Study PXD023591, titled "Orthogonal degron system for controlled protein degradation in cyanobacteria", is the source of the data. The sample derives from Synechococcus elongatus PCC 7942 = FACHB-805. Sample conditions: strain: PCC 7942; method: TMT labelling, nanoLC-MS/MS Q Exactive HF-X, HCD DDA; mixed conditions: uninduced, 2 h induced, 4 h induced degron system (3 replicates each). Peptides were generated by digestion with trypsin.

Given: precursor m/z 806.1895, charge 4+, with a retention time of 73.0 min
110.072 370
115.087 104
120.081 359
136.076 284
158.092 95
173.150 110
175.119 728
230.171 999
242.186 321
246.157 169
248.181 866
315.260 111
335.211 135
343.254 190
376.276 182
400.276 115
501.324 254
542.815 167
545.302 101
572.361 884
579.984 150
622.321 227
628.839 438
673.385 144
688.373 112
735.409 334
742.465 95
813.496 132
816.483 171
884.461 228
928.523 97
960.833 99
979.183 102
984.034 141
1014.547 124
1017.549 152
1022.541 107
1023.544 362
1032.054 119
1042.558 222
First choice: (tmt)-LGTAPFSNAAPVELRPDGDRDQVQAVIR 0.90
Modified residues: a TMT 6/10/11-plex tag on the N-terminus
Precursor error: +4.1 ppm
Explained intensity: 56%
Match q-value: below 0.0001
Observed mass: 3220.729 Da
Residues whose order the peaks leave open: P5-F6, S7-N8, P11-E13, L14-D17, G18-D19, Q22-I27
Identified fragments: imm F (120.081); y1-NH3 (158.092); y1 (175.119); cleaved tag (230.171); a1 (315.260); b1 (343.254); b2 (400.276); b3 (501.324); y9 2+ (542.815); b4 (572.361); y15 3+ (579.984); y11 2+ (628.839); y18 3+ (688.373); y7 (813.496); b6 (816.483); y8 (928.523); b8 (1017.549); y18-NH3 2+ (1023.544); y18 2+ (1032.054)